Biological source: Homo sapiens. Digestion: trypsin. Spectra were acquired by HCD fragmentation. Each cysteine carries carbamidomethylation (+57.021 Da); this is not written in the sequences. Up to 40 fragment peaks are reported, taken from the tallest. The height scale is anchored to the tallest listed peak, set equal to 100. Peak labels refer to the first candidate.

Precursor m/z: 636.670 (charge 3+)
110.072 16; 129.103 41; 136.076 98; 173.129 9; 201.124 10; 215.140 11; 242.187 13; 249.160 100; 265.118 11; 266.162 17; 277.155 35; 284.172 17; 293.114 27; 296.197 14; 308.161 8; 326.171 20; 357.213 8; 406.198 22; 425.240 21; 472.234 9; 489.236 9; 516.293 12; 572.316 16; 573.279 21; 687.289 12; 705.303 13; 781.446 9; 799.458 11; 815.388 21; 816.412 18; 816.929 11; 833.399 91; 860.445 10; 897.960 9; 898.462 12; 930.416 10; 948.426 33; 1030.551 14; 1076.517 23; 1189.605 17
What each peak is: 110.072 is Imm-H, 129.103 is y1-H2O, 136.076 is Imm-Y, 173.129 is internal TV-CO, 201.124 is internal TV, 215.140 is internal LT, 242.187 is internal LK, 249.160 is a2, 265.118 is internal YT, 266.162 is y2-H2O, 277.155 is b2, 284.172 is y2, 293.114 is internal YE, 357.213 is internal LKD, 406.198 is b3, 472.234 is y4, 573.279 is y5, 687.289 is internal PYTGMH, 815.388 is y7-H2O, 833.399 is y7, 897.960 is y15²⁺, 898.462 is y15²⁺ M+1, 930.416 is y8-H2O, 948.426 is y8, 1076.517 is y9, 1189.605 is y10
Plausible peptides:
1. IYELTVLKDPYTGMHK: almost certain
Elemental formula: C88H138N20O25S
Intensity explained: 79%
Organism: Homo sapiens
Residues whose order the peaks leave open: L4-V6, P10-Y11, G13-M14, H15-K16